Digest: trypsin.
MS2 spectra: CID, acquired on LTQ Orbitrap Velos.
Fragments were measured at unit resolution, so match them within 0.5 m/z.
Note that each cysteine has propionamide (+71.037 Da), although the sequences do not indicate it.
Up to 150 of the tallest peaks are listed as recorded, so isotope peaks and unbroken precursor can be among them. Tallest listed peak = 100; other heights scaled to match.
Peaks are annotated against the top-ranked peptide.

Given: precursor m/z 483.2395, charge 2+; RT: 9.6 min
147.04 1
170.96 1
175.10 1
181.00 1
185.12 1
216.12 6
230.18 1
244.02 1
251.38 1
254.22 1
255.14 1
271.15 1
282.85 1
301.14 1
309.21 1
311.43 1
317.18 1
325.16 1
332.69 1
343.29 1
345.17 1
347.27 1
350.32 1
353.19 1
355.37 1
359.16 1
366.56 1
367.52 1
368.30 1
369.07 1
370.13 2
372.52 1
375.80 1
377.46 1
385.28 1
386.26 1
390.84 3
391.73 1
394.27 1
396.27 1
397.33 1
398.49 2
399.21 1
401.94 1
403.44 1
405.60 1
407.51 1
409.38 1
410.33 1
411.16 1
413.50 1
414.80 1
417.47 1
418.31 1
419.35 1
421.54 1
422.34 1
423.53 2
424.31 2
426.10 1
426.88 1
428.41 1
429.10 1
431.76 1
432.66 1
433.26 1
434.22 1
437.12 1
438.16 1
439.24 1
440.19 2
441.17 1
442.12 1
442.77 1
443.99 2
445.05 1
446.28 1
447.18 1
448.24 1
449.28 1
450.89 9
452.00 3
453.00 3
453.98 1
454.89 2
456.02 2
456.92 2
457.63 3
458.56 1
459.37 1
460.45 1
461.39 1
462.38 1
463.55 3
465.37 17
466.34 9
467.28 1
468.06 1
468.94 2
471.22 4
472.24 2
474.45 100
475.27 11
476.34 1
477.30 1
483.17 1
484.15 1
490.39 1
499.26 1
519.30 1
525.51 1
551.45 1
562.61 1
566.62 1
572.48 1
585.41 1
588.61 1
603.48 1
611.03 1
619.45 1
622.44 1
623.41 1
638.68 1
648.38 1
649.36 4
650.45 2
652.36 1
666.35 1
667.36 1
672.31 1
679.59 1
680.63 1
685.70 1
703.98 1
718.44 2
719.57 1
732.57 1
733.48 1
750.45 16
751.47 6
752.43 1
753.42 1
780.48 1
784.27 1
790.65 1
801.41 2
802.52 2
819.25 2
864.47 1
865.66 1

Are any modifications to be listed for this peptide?
No modifications to list.

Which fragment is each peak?
475.27 = y4, 649.36 = y5, 750.45 = y6, 216.12 = b2, 819.25 = b7, 474.45 = precursor-18(2+), 476.34 = y4 13C, 650.45 = y5 13C, 751.47 = y6 13C

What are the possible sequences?
TNTCQSLK - very high, 99%

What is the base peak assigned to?
Ion: precursor-18(2+). m/z: 474.45. Corresponds to the whole peptide after loss of water.

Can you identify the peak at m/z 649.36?
The m/z 649.36 peak is y5, meaning the last 5 residues (CQSLK), charge 1+.